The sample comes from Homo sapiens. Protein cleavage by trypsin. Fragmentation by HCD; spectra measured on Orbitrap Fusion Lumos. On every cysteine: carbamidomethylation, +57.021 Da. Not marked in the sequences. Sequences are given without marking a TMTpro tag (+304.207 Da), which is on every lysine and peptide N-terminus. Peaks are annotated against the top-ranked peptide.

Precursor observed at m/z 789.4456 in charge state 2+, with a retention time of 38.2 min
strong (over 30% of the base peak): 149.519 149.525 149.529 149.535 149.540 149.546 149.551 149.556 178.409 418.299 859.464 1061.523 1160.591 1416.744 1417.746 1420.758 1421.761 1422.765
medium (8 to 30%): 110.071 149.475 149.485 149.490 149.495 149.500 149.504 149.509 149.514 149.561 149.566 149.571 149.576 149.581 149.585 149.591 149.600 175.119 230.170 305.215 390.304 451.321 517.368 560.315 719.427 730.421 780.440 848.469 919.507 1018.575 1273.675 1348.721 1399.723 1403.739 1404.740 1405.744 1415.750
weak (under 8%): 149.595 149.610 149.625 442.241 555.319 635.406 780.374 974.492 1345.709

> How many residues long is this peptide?
Length: 12 residues.

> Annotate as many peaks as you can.
y1 = 175.119 | intact tag = 305.215 | a1 = 390.304 | b1 = 418.299 | y4-17 = 442.241 | b2 = 517.368 | y5 = 560.315 | b4 = 719.427 | y7 = 730.421 | p-18(2+) = 780.440 | b5 = 848.469 | y8 = 859.464 | b6 = 919.507 | y9 = 974.492 | b7 = 1018.575 | y10 = 1061.523 | y11 = 1160.591

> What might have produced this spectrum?
LVSDEAVTNGLR
Est. probability: 0.99